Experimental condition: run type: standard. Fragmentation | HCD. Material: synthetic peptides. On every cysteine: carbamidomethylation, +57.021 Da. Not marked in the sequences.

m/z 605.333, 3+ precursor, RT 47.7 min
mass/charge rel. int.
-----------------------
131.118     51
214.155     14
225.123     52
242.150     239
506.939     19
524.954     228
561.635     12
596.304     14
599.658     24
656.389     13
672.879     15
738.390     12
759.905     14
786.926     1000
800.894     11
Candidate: LQPMNFSRALWVPVR, 90%
Mods: none
Theoretical neutral mass: 1812.9821 Da
Order not fixed by the main ion series: L1-Q2, P3-M4, N5-L10, W11-R15
Fragment assignments:
a2 214.155
b2-17 225.123
b2 242.150
y13^3 524.954
prec-17^3 599.658
y5 656.389
y11^2 672.879
y13^2 786.926